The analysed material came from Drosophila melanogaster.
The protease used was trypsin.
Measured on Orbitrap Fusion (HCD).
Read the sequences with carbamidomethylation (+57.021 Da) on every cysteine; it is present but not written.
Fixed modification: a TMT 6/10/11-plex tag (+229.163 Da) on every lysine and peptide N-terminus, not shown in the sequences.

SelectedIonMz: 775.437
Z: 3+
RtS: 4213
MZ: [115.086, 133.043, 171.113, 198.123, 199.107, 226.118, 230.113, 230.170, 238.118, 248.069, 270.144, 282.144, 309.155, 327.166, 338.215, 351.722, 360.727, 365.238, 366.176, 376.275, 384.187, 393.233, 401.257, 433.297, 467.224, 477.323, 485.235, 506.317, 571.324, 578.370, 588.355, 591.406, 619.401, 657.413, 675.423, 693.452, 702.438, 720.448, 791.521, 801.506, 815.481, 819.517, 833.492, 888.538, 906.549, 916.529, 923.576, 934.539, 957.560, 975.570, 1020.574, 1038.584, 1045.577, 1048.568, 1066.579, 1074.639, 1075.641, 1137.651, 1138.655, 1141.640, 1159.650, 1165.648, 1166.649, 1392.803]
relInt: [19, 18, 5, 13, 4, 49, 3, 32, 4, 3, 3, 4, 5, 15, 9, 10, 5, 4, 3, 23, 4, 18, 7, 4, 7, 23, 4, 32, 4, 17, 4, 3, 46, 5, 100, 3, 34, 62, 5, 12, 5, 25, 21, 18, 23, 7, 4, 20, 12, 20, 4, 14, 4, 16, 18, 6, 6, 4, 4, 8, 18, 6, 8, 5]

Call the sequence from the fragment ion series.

The precursor sits at m/z 775.437 with charge 3+, so the neutral mass is 2323.289 Da.

y ladder as read from the C-terminus, with water plus a proton (19.018) as the base:
y1 376.275: +357.257 = K(+229.16)
y2 477.323: +101.048 = T
y3 578.370: +101.047 = T
y4 675.423: +97.053 = P
y6 833.492: +158.069 = a gap (could be A + S, or G + T, in either order)
y7 934.539: +101.047 = T
y9 1159.650: +225.111 = a gap (could be P + Q, in either order)
From: last y ion; to: whole peptide (MH+); difference: 1164.65 = an unassigned stretch

In the b series, reading runs from the N-terminus and begins at a proton (1.007):
b1 393.233: +392.226 = Y with the terminal +229.16
b2 506.317: +113.084 = L/I
b3 619.401: +113.084 = L/I
b4 720.448: +101.047 = T
b5 819.517: +99.069 = V
b6 906.549: +87.032 = S
b7 1066.579: +160.030 = C(+57.02)
b8 1165.648: +99.069 = V

Putting the steps together: YLLTVSCV(225.111 Da)T(158.069 Da)PTTK. This is not a full sequence. L = Leu or Ile.

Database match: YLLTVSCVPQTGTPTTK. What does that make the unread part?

The gap of 225.111 is PQ, calculated 225.111.
The gap of 158.069 is GT, calculated 158.069.
Total: 2323.286 Da calculated, 2323.289 Da from the precursor.

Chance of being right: 99%
Peak annotations: y1 (376.275), y2 (477.323), y3 (578.370), y4 (675.423), y4^2 (338.215), y6 (833.492), y7 (934.539), y9 (1159.650), b1 (393.233), b2 (506.317), b3 (619.401), b4 (720.448), b5 (819.517), b6 (906.549), b7 (1066.579), b8 (1165.648), y4-18 (657.413), y6-18 (815.481), y7-18 (916.529), y8-17 (1045.577), y9-18 (1141.640), y9-18^2 (571.324), b4-18 (702.438), b5-18 (801.506), b6-18 (888.538), b7-18 (1048.568), a1 (365.238), a3 (591.406), a5 (791.521), a7 (1038.584), a8 (1137.651), internal-TP-28 (171.113), internal-PQ-28 (198.123), internal-TP (199.107), internal-PQ (226.118), internal-QT (230.113), internal-SC (248.069), internal-PQT-18 (309.155), internal-PQT (327.166), internal-PQTG (384.187), internal-PQTGT (485.235), imm C(cam) (133.043), tag ion (230.170), a8 iso1 (1138.655), b8 iso1 (1166.649)